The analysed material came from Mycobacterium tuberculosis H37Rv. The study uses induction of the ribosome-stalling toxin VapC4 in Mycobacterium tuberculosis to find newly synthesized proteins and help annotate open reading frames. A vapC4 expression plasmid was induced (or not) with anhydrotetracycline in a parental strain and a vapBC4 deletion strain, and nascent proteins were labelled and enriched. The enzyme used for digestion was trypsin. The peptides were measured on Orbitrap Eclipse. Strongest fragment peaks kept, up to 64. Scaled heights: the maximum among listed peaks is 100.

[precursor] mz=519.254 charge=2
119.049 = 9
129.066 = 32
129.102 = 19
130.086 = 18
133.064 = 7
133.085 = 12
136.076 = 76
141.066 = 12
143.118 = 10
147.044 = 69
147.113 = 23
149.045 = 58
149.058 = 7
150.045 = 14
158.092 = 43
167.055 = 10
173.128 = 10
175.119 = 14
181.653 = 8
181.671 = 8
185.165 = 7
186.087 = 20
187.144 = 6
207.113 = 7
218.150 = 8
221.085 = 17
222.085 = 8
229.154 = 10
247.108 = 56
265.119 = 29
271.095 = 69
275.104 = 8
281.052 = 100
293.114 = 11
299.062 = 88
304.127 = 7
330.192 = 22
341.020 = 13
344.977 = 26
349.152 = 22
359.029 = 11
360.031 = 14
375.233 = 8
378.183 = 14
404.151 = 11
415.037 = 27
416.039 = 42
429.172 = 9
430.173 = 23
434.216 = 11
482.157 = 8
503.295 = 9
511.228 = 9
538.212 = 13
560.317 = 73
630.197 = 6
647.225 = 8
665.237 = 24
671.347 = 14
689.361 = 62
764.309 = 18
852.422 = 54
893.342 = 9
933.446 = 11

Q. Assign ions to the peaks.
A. {"175.12": "y1 +R", "375.23": "y3 +SI", "503.30": "y5 +GA", "560.32": "y6 +G", "689.36": "y7 +E", "852.42": "y8 +Y", "186.09": "b2 +NA", "349.15": "b3 +Y", "671.35": "y7-H2O", "158.09": "a2", "136.08": "imm. Y"}

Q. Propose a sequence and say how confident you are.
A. NAYEGGASIR
How sure: firm, 99%

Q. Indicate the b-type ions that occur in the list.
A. b2 and b3.

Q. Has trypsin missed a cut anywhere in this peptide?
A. Missed cleavages: none.

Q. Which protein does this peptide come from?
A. Possible transcriptional regulatory protein (Rv1473A, L7N691), residues 17 to 26.